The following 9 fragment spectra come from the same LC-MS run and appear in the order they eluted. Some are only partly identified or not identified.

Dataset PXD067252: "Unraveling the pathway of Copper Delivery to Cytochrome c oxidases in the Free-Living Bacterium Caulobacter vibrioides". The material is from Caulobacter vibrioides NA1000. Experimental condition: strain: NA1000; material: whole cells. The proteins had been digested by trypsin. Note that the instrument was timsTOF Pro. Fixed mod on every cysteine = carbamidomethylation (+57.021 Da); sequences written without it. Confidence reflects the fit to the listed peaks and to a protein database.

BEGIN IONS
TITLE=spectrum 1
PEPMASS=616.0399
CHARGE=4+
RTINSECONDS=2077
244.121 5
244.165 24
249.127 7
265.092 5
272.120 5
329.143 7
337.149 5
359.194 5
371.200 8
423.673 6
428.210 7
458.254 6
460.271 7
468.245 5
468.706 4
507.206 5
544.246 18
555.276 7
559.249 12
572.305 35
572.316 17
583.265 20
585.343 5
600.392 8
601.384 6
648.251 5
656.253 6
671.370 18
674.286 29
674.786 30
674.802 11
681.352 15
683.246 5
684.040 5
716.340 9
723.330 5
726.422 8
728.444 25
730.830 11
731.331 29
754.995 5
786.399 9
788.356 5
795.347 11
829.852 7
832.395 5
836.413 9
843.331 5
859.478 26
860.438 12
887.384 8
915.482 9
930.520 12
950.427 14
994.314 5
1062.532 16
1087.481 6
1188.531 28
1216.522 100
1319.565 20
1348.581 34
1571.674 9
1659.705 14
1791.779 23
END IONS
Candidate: TREGN[Deamidated]DLYHEMIESNVNVDPK
Confidence: good, 95%
Mass error: +3.2 ppm
Backbone bonds with an ion: 12 of 20
From protein: ATP synthase subunit beta (atpD, Q9A2V9)
Protein positions: 246-266
Stretches of unproven order: T1-N5, L7-Y8, M11-I12, S14-N15, P20-K21
Peak annotations: 244.17 y2, 359.19 y3, 428.21 y8-NH3^2, 458.25 y4, 507.21 int(N[Deamidated]DLY), 544.25 b9^2, 555.28 y5-NH3, 559.25 b5, 572.31 y5, 656.25 b6-H2O, 671.37 y6, 674.29 b6, 730.83 b12^2, 795.35 b13^2, 829.85 b14-H2O^2, 887.38 b15-NH3^2, 950.43 b8, 1087.48 b9, 1188.53 a10, 1216.52 b10, 1571.67 b13-H2O, 1659.71 b14-NH3

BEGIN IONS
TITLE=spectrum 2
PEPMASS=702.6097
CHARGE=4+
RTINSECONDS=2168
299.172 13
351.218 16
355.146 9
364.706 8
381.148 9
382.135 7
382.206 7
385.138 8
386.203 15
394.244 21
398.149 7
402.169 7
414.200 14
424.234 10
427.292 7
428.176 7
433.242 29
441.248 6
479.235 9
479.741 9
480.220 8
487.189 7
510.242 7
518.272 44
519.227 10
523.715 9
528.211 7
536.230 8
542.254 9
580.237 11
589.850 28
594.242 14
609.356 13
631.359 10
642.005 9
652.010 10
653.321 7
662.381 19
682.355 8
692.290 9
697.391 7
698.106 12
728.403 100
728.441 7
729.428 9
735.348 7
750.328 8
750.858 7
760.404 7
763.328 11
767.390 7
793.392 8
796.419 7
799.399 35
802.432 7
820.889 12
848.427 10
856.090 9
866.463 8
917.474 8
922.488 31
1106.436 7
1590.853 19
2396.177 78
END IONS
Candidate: QLGLPDDGAHVNAN[Deamidated]GGAIALGHPLGASGAR
Confidence: fair, 80%
Peak annotations: 299.17 b3, 364.71 y8^2, 385.14 int(PDDG), 394.24 b4-H2O, 424.23 y9-H2O^2, 433.24 y9^2, 518.27 y6, 631.36 y7, 698.11 precursor-H2O^4, 728.40 y8, 760.40 y17^2, 799.40 y26^3, 848.43 y9-NH3, 856.09 y28^3, 922.49 y10, 1590.85 y18, 2396.18 y26

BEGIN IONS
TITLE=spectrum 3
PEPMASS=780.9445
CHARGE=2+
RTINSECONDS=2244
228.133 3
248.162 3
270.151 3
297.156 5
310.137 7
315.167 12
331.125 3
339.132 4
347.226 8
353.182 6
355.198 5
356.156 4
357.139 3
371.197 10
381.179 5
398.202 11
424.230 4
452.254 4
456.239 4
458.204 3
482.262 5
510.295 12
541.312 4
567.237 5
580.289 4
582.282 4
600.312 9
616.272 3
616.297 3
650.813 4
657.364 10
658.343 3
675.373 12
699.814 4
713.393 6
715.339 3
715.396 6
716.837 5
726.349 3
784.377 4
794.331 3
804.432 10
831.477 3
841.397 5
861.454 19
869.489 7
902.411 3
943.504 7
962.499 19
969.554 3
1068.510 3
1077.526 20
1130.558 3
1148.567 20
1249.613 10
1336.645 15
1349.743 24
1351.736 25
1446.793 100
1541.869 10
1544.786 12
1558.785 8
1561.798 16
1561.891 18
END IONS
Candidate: LPPNGIVGVIGPNGAGK as its M+1 isotope
Confidence: speculative, 35%
Peak annotations: 315.17 y4-NH3, 541.31 y12^2, 600.31 y7, 675.37 y15^2, 713.39 y8, 715.40 y16-NH3^2, 869.49 y10, 1349.74 y15, 1446.79 y16

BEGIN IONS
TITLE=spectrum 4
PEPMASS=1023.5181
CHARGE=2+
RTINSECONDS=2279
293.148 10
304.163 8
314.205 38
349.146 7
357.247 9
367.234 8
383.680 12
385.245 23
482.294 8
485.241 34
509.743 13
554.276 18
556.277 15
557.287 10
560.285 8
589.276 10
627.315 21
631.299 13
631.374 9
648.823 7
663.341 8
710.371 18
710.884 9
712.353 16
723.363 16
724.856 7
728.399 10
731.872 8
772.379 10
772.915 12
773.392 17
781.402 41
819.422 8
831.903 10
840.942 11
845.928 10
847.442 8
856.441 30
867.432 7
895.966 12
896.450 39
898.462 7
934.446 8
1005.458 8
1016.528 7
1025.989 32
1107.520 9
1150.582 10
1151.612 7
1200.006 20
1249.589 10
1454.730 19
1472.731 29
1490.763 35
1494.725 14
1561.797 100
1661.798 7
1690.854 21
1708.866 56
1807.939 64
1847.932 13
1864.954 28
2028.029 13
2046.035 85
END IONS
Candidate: TVLAPTSAHGTNPATAAFVGY
Confidence: firm, 99%
Mass error: -0.1 ppm
Backbone bonds with an ion: 10 of 20
From protein: Probable glycine dehydrogenase (decarboxylating) subunit 2 (gcvPB, Q9A354)
Protein positions: 188-208
Peptide ends: one end was not made by the enzyme
Stretches of unproven order: T1-L3, T6-N12, P13-T15
Peak annotations: 304.16 int(FVG), 314.21 b3, 357.25 a4, 367.23 b4-H2O, 385.25 b4, 482.29 b5, 485.24 y4, 556.28 y5, 627.32 y6, 710.37 b15^2, 781.40 b17^2, 845.93 b18-H2O^2, 895.97 b19-NH3^2, 896.45 y9, 1150.58 b12, 1490.76 b16, 1561.80 b17, 1661.80 y17, 1690.85 b18-H2O, 1708.87 b18, 1807.94 b19, 1847.93 b20-NH3, 1864.95 b20, 2046.04 precursor

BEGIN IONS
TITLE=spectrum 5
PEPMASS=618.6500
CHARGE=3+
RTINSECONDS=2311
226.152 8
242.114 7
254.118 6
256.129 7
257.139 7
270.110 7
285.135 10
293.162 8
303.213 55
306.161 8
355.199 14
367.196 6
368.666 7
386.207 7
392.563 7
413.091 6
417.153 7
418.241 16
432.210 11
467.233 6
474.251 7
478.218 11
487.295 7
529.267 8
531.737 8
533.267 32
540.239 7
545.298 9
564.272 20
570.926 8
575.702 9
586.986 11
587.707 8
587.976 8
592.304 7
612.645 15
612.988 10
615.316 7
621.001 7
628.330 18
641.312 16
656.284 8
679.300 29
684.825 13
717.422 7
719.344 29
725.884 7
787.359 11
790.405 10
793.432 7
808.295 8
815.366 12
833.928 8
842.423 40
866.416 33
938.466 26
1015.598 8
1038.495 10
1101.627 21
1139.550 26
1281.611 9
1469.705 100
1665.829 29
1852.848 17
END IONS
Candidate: GITITSAATTAFWN[Deamidated]DKR
Confidence: firm, 99%
Mass error: -2.0 ppm
Backbone bonds with an ion: 11 of 16
From protein: Elongation factor G (fusA, B8H414)
Protein positions: 60-76
Stretches of unproven order: G1-I2, T3-I4, T10-A11, K16-R17
Peak annotations: 303.21 y2, 418.24 y3, 533.27 y4, 612.65 precursor-H2O^3, 641.31 y11^2, 684.83 y12^2, 719.34 y5, 842.42 y15^2, 866.42 y6, 1038.50 y8, 1139.55 y9, 1281.61 y11, 1469.71 y13, 1665.83 y15-H2O

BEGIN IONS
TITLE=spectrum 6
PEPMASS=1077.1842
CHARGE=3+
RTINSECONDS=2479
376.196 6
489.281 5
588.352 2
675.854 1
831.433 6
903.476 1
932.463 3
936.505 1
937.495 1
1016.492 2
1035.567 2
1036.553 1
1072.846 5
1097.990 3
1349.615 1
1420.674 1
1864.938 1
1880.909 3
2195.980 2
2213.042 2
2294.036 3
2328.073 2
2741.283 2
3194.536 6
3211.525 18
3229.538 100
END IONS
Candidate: LNDHFPLVVWQTGSGTQSNMN[Deamidated]ANEVISNR
Confidence: tentative, 55%
Other candidates: LNDHFPLVVWQTGSGTQSN[Deamidated]MNANEVISNR (speculative, 30%)
Too few site-determining ions to place the modification firmly.
From protein: Fumarate hydratase class II (fumC, Q9A6I5)
Protein positions: 85-113
Peak annotations (top candidate): 376.20 y3, 489.28 y4, 588.35 y5, 831.43 y7, 932.46 b17-NH3^2, 936.51 b8, 1035.57 b9, 1097.99 y20^2, 1349.62 y12, 1880.91 b17, 2195.98 b20-NH3, 2213.04 b20, 2294.04 y21, 2328.07 b21, 2741.28 b25, 3229.54 precursor

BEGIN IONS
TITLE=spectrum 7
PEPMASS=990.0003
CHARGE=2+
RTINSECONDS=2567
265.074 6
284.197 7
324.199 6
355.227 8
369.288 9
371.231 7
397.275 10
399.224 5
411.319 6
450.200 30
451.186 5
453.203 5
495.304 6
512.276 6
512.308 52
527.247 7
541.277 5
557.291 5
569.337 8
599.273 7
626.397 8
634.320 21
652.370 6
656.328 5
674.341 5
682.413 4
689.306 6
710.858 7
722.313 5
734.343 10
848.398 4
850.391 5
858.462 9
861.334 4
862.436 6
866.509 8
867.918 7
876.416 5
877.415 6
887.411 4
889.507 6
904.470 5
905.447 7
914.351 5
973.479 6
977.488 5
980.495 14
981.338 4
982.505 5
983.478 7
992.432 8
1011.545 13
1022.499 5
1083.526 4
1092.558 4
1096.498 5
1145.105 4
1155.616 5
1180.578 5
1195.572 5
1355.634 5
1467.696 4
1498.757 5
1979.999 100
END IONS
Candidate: IIGIDLGTTN[Deamidated]SCVAIMDGK
Confidence: speculative, 35%
Other candidates: IIGIDLGTTNSCVAIMDGK as its M+1 isotope (speculative, 10%)
The extra dalton could be deamidation or an isotope peak.
Peak annotations (top candidate): 284.20 b3, 369.29 a4, 397.28 b4, 399.22 int(IGID), 450.20 y4, 512.31 b5, 634.32 y6, 682.41 b7, 734.34 y14^2, 848.40 y16^2, 866.51 b9-H2O, 982.51 b10-NH3, 1467.70 y14

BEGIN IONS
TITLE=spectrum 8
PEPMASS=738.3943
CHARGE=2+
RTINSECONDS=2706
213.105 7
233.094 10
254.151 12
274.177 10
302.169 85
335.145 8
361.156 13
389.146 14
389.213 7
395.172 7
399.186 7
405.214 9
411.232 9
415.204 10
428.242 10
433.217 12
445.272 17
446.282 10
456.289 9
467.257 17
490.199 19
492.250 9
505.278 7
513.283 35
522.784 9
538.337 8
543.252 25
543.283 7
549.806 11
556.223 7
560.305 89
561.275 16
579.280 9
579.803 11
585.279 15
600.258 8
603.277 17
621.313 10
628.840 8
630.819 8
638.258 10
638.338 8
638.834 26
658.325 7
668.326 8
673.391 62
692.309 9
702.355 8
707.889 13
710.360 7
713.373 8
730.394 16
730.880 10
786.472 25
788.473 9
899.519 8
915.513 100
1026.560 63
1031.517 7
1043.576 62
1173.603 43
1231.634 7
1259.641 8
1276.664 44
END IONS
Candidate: TVTMQELIN[Deamidated]NIAK
Confidence: good, 95%
Mass error: +2.7 ppm
Backbone bonds with an ion: 8 of 12
From protein: ATP synthase subunit beta (atpD, Q9A2V9)
Protein positions: 219-231
Stretches of unproven order: T1-V2, N10-K13
Peak annotations: 233.09 int(TM), 274.18 a3, 302.17 b3, 361.16 int(TMQ), 415.20 b4-H2O, 433.22 b4, 445.27 y4, 490.20 int(TMQE), 513.28 y9-H2O^2, 543.25 b5-H2O, 543.28 y5-NH3, 560.31 y5, 561.28 b5, 638.34 y11^2, 673.39 y6, 786.47 y7, 915.51 y8, 1026.56 y9-NH3, 1031.52 b9, 1043.58 y9

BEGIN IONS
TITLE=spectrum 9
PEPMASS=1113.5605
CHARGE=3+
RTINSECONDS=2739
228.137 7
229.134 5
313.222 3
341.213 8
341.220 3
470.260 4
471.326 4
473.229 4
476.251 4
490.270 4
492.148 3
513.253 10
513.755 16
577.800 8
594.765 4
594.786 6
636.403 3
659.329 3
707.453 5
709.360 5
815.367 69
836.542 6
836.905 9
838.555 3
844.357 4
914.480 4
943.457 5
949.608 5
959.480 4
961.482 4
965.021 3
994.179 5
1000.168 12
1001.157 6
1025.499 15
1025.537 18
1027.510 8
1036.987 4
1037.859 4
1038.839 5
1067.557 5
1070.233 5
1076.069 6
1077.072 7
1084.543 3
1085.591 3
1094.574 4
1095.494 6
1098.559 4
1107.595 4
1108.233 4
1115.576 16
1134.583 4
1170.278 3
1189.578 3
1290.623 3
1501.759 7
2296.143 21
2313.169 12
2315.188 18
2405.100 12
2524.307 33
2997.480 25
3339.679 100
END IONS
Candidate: KLN[Deamidated]IPVVAILDTNCDPDGITYPIPGNDDAAR
Confidence: tentative, 50%
Peak annotations: 513.25 y10^2, 594.79 y11^2, 815.37 y8, 949.61 b9, 1025.50 y10, 1025.54 b19^2, 1067.56 b20-NH3^2, 1076.07 b20^2, 2296.14 b21-H2O, 2524.31 b23